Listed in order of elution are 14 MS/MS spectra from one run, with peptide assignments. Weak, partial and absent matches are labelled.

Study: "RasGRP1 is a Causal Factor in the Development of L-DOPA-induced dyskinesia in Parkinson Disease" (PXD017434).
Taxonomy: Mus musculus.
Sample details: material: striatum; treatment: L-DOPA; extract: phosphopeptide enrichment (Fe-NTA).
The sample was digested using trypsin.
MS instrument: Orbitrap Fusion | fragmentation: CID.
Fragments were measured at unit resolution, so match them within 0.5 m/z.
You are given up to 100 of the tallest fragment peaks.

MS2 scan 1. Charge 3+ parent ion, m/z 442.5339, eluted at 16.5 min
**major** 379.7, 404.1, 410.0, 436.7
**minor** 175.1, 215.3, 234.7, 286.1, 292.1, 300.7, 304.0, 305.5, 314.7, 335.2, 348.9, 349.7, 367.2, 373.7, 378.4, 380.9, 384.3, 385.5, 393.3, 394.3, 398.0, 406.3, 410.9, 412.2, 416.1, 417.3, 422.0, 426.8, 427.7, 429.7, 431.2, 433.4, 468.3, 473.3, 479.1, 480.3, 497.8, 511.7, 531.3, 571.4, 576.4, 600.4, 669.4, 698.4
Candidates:
- [TMT6plex]-HTC[Carbamidomethyl]S[Phospho]NLER, probability 99%
Formula: C47[13C]4H86N16[15N]O20PS; Protein match: Clavesin-1 (Clvs1, Q9D4C9); Order taken from the database: C3-S4, L6-E7
Peak annotations:
prec-H3PO4+++ 410.0
prec-H2O+++ 436.7
b1 367.2
y7-H3PO4++ 431.2
y7++ 480.3
b5-H3PO4++ 406.3
y4 531.3
y3 417.3
b2++ 234.7
y2-H2O 286.1
b7++ 576.4
y5-H3PO4++ 300.7
y1 175.1

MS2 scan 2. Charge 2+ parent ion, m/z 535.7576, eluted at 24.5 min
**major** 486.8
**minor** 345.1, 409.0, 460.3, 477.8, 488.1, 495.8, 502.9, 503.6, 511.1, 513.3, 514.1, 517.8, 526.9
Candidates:
- [TMT6plex]-DVS[Phospho]PTSR, probability 90%
Formula: C38[13C]4H73N11[15N]O18P; Protein match: Cortactin-binding protein 2 (Cttnbp2, B9EJA2); Order taken from the database: D1-S3, P4-R7
Peak annotations:
prec-H3PO4++ 486.8
y4 460.3
b3-H3PO4 513.3
prec-H2O++ 526.9
b3-H3PO4 isotope 514.1

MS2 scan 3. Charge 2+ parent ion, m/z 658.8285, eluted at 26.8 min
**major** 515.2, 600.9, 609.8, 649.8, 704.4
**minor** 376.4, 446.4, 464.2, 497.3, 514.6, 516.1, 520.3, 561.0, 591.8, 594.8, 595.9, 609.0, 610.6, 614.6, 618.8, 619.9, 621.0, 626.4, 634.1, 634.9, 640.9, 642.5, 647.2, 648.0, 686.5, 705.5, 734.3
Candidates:
- [TMT6plex]-ESS[Phospho]PSGSK[TMT6plex], probability 90%
Formula: C46[13C]8H92N11[15N]2O22P; Protein match: MICOS complex subunit Mic19 (Chchd3, Q9CRB9); Order taken from the database: E1-S3, P4-S5, G6-S7
Peak annotations:
prec-H3PO4++ 609.8
y5 704.4
b3-H3PO4 515.2
prec-H2O++ 649.8
y5 isotope 705.5
y1 376.4
y3 520.3
b3-H3PO4 isotope 516.1

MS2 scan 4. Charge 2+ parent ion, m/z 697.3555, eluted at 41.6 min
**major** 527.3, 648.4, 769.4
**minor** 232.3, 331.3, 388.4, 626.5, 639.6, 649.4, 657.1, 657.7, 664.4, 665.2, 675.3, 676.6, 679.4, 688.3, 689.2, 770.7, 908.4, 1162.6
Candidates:
- [TMT6plex]-GTPSQS[Phospho]PVVGR, probability 80%
- [TMT6plex]-GTPS[Phospho]QSPVVGR, probability 10%
The doubt is over which residue is modified.
Protein match: Arf-GAP domain and FG repeat-containing protein 1 (Agfg1, Q8K2K6)
Peak annotations, assuming the first:
prec-H3PO4++ 648.4
y5 527.3
b6-H3PO4 769.4
prec-H2O++ 688.3
y6-H2O 676.6
y2 232.3
b9 1162.6
y3 331.3

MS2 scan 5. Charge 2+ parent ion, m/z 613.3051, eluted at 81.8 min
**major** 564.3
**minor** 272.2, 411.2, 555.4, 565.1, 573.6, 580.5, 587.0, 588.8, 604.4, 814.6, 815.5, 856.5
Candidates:
- [TMT6plex]-DLESLS[Phospho]PR, probability 75%
- [TMT6plex]-DLES[Phospho]LSPR, probability 10%
The doubt is over which residue is modified.
Protein match: Protein FAM131B (Fam131b, Q3TY60)
Peak annotations, assuming the first:
prec-H3PO4++ 564.3
b6-H3PO4 856.5
y2 272.2
prec-H2O++ 604.4

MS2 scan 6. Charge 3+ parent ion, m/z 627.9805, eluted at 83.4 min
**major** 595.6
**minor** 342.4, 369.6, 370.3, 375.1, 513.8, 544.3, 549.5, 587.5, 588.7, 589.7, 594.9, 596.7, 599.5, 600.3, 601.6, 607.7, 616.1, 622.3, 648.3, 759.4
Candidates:
- [TMT6plex]-ERPGS[Phospho]TGEGDLVSLR, probability 75%
- [TMT6plex]-ERPGST[Phospho]GEGDLVSLR, probability 15%
The doubt is over which residue is modified.
Protein match: G protein-regulated inducer of neurite outgrowth 1 (Gprin1, Q3UNH4)
Peak annotations, assuming the first:
prec-H3PO4+++ 595.6
b10-H3PO4++ 599.5
prec-H2O+++ 622.3
y5 587.5

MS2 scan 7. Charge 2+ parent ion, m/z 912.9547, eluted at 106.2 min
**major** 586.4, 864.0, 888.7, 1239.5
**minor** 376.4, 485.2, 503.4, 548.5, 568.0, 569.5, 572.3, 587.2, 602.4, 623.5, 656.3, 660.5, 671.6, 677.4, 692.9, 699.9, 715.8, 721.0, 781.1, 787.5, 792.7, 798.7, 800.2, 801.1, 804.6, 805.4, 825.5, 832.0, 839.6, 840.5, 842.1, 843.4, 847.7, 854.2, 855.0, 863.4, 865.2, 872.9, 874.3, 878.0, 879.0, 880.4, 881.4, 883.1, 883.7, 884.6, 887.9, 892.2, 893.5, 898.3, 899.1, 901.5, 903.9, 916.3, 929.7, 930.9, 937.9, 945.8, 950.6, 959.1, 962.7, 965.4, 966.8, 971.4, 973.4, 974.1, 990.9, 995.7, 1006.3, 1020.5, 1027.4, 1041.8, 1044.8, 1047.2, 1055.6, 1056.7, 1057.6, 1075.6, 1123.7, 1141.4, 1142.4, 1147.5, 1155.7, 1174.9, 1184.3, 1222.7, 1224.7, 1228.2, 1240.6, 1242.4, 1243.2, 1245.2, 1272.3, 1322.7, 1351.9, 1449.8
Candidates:
- [TMT6plex]-SADS[Phospho]VEEPDPLK[TMT6plex], probability 95%
- [TMT6plex]-S[Phospho]ADSVEEPDPLK[TMT6plex], probability 5%
The doubt is over which residue is modified.
Formula: C70[13C]8H128N15[15N]2O30P; Protein match: Junctional cadherin 5-associated protein (Jcad, Q5DTX6); Order taken from the database: S1-D3, V5-E6, P8-D9, P10-L11
Peak annotations, assuming the first:
prec-H3PO4++ 864.0
y3 586.4
b9 1239.5
y5 798.7
b9-H3PO4 1141.4
b6-H2O 880.4
b7 1027.4
b3 503.4
b6 898.3
y3 isotope 587.2
b9 isotope 1240.6
prec-H2O++ 903.9
y8 1155.7
b4-H3PO4 572.3
b9-H3PO4 isotope 1142.4
y9 1322.7
y1 376.4
y9-H3PO4 1224.7
b11 1449.8
b6-H2O isotope 881.4

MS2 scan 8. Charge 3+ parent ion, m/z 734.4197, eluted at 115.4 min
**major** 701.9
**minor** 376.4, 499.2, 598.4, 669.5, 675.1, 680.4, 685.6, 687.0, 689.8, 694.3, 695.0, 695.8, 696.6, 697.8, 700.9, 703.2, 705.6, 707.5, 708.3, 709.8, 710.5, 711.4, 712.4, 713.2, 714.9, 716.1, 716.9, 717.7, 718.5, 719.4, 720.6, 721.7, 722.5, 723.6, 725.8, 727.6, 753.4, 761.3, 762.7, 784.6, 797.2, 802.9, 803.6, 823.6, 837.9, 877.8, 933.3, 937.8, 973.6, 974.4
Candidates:
- [TMT6plex]-SLS[Phospho]VPAAGTAK[TMT6plex]PPTLPR, probability 55%
- [TMT6plex]-S[Phospho]LSVPAAGTAK[TMT6plex]PPTLPR, probability 30%
The doubt is over which residue is modified.
Peak annotations, assuming the first:
prec-H3PO4+++ 701.9
y12-H2O++ 695.8
y6 680.4
y13++ 753.4
b4-H3PO4 598.4
b3-H3PO4 499.2

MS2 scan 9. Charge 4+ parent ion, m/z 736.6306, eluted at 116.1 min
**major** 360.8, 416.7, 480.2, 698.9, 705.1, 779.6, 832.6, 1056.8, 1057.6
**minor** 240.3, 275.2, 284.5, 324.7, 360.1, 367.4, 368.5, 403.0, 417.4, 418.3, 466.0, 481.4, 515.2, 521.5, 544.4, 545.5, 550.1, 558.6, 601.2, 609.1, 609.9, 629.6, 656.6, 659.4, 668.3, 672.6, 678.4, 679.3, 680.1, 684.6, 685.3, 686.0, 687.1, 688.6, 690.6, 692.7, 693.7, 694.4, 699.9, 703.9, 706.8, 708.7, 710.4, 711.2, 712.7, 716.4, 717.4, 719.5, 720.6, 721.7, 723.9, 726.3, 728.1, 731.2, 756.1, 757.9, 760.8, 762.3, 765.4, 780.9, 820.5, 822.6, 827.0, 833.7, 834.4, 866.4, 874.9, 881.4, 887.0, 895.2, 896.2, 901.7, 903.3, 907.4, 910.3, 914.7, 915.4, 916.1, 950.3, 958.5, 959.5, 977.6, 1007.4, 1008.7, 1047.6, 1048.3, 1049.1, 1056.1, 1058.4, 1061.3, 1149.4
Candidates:
- [TMT6plex]-HIPAALPVSGTLSSSNPDLLQS[Phospho]HHR, probability 85%
- [TMT6plex]-HIPAALPVSGTLSSS[Phospho]NPDLLQSHHR, probability 10%
The doubt is over which residue is modified.
Formula: C122[13C]4H205N37[15N]O41P; Protein match: Rap guanine nucleotide exchange factor 2 (Rapgef2, Q8CHG7); Order taken from the database: H1-I2, P3-A4, P7-S9, G10-L12, S13-R25
Peak annotations, assuming the first:
y19+++ 705.1
y19++ 1056.8
b6 832.6
y19-H2O+++ 698.9
y13++ 779.6
b2 480.2
b6++ 416.7
b6 isotope 833.7
b5 719.5
b5++ 360.1
y16++ 915.4
b4++ 324.7
b9++ 558.6
b5 isotope 720.6
b2 isotope 481.4

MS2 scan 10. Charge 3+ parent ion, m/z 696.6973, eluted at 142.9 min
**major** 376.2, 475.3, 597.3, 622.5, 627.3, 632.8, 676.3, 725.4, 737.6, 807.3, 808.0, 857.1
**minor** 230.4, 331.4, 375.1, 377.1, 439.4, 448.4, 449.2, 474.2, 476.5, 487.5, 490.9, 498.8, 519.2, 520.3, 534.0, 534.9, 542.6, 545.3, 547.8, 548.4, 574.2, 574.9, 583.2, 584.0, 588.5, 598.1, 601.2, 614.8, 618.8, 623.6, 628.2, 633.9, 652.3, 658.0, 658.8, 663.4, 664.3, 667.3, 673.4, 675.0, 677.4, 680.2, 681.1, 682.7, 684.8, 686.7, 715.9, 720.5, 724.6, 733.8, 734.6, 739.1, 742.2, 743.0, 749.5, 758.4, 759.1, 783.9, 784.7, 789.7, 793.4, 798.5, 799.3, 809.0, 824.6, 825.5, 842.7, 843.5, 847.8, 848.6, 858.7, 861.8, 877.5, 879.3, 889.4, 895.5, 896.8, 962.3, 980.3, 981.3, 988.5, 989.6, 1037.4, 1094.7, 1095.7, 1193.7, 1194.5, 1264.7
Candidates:
- [TMT6plex]-QS[Phospho]SLPGTGGVASDFVK[TMT6plex], probability 50%
- [TMT6plex]-QSS[Phospho]LPGTGGVASDFVK[TMT6plex], probability 45%
The doubt is over which residue is modified.
Protein match: Serine/threonine-protein kinase WNK2 (Wnk2, Q3UH66)
Peak annotations, assuming the first:
b15++ 857.1
y1 376.2
y2 475.3
b12++ 676.3
y3 622.5
b12-H3PO4++ or b4-H3PO4 627.3
b4 725.4
b11++ 632.8
b10++ 597.3
y4 737.6
y5 824.6
b13++ 733.8
b13-H3PO4++ 684.8
y6 895.5
b14-H2O++ 798.5
y12++ 682.7
b10 1193.7
y1 isotope 377.1
b5-H3PO4 724.6
y3 isotope 623.6
y2 isotope 476.5
b11 1264.7
y5 isotope 825.5
b10-H3PO4 1095.7

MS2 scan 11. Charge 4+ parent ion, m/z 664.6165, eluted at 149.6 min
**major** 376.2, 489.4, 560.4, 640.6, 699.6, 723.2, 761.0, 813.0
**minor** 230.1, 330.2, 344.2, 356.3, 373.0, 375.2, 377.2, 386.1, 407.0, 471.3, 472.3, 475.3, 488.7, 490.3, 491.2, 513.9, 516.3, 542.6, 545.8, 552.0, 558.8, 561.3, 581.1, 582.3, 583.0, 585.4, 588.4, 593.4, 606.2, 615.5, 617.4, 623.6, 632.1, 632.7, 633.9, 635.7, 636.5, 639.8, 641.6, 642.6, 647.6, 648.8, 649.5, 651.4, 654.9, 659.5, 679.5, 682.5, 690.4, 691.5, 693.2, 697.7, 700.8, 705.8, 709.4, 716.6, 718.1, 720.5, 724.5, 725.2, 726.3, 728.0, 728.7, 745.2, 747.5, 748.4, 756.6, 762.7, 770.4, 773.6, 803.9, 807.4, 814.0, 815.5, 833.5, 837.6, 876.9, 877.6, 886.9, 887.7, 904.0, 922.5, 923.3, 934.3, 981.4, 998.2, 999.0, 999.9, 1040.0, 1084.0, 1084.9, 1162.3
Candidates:
- [TMT6plex]-K[TMT6plex]ETS[Phospho]PETSLIQDEVALK[TMT6plex], probability 75%
- [TMT6plex]-K[TMT6plex]ETSPETS[Phospho]LIQDEVALK[TMT6plex], probability 10%
- [TMT6plex]-K[TMT6plex]ET[Phospho]SPETSLIQDEVALK[TMT6plex], probability 10%
- [TMT6plex]-K[TMT6plex]ETSPET[Phospho]SLIQDEVALK[TMT6plex], probability 5%
The doubt is over which residue is modified.
Protein match: Microtubule-associated protein 2 (Map2, P20357)
Peak annotations, assuming the first:
y11++ 723.2
y1 376.2
y2 489.4
y3 560.4
prec-H3PO4++++ 640.6
b10++ 813.0
y1 isotope 377.2
y2 isotope 490.3
b11++ 876.9
b9++ 756.6
b15++ 1084.0
b13++ 999.0
y3 isotope 561.3
y4 659.5
y2-H2O 471.3

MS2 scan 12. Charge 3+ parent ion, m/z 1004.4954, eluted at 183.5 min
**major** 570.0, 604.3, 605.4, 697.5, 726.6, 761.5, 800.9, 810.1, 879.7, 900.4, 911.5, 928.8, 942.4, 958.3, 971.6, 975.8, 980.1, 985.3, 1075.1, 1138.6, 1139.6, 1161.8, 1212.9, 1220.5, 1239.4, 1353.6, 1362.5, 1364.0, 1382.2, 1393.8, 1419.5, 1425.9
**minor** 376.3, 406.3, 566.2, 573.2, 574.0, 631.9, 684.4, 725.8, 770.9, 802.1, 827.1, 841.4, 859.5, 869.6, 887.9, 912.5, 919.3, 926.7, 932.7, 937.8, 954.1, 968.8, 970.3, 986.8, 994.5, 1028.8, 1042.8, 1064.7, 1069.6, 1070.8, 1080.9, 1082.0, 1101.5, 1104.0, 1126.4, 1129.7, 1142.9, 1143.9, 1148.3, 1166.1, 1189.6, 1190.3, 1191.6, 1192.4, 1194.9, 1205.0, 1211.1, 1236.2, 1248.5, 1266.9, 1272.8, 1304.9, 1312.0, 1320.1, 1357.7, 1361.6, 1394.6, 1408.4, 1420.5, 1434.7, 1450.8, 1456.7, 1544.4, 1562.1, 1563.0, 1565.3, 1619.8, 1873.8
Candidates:
- [TMT6plex]-TGSEPS[Phospho]PPQGGGSLGPSAPPEEIWVLR, probability 90%
Formula: C127[13C]4H205N33[15N]O45P; Protein match: Caskin-1 (Caskin1, Q6P9K8); Order taken from the database: T1-E4, P5-P8, S13-L14, P16-A18, P19-I23, W24-L26
Peak annotations:
y9 1138.6
y9 isotope 1139.6
b4 604.3
b18-H2O++ 928.8
y12++ 697.5
b4 isotope 605.4
y12 1393.8
y9++ 570.0
b15++ 810.1
y19++ 975.8
b26++ 1419.5
y18++ 911.5
b9 1190.3
y12 isotope 1394.6
b12 1361.6
y4 573.2
y13++ 725.8
y10-H2O 1191.6
b18 1873.8
y13 1450.8
y23++ 1205.0

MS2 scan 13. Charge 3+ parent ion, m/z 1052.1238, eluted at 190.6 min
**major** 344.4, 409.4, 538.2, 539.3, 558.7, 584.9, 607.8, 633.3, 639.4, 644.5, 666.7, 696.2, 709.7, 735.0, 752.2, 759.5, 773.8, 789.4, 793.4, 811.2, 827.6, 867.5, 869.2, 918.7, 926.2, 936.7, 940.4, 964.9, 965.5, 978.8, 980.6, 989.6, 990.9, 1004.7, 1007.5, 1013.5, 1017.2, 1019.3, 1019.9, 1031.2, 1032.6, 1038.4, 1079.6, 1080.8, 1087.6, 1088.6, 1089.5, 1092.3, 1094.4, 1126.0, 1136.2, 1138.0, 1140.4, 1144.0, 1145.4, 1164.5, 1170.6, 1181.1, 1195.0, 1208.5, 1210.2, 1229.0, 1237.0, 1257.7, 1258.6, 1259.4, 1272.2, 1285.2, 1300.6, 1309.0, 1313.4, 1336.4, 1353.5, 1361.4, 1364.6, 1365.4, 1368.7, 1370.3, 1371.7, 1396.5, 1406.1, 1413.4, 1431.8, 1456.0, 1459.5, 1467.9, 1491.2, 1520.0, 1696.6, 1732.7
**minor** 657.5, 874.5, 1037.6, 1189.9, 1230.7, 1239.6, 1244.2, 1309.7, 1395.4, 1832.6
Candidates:
- [TMT6plex]-NPPPQDYES[Phospho]DDESYEVLDLTEYAR, probability 45%
- [TMT6plex]-NPPPQDYESDDES[Phospho]YEVLDLTEYAR, probability 35%
- [TMT6plex]-NPPPQDY[Phospho]ESDDESYEVLDLTEYAR, probability 15%
The doubt is over which residue is modified.
Protein match: FUN14 domain-containing protein 1 (Fundc1, Q9DB70)
Peak annotations, assuming the first:
y7 867.5
y8 980.6
y10 1208.5
y3 409.4
b21-H2O++ 1364.6
y9 1079.6
b1 344.4
y23++ 1406.1
y5 639.4
y4 538.2
y21++ or b20++ 1309.0
b15-H3PO4++ 989.6
b15++ 1038.4
prec-H3PO4+++ 1019.3
y9 isotope 1080.8
y11 1371.7
y4 isotope 539.3
b8 1170.6
b12 1696.6
b9-H3PO4 1239.6

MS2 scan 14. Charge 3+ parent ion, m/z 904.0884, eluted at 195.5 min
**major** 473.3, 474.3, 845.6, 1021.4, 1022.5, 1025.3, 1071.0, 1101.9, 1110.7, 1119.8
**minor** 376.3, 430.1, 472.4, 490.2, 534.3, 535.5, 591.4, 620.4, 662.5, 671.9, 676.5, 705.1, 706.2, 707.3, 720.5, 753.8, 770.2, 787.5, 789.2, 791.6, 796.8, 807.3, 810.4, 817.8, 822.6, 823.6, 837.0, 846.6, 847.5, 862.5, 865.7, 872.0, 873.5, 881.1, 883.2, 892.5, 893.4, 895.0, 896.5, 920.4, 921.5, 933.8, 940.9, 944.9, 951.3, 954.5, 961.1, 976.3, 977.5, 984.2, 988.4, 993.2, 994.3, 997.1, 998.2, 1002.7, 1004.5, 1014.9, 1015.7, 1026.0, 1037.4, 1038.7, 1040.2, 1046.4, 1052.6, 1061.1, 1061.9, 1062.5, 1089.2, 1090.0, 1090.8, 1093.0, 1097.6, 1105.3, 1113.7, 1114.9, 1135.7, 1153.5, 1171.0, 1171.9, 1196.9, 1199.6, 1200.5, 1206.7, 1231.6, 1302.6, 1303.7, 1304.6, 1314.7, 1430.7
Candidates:
- [Acetyl]-SLQYGAEETPLAGSY[Phospho]GAADSFPK[TMT6plex], probability 70%
- [Acetyl]-SLQYGAEETPLAGS[Phospho]YGAADSFPK[TMT6plex], probability 25%
The doubt is over which residue is modified.
Protein match: Ras-related GTP-binding protein C (Rragc, Q99K70)
Peak annotations, assuming the first:
y2 473.3
y14++ or b15++ 845.6
b21-H2O++ 1110.7
b9 or y8 1021.4
b21++ 1119.8
y17++ 1025.3
y2 isotope 474.3
y19++ 1089.2
b6 662.5
y20++ 1171.0
y3 620.4
b4 534.3
y4 707.3
b8 920.4
y5 822.6
b12 1302.6
b5 591.4
y1 376.3
b8 isotope 921.5
y13++ 796.8
b11 1231.6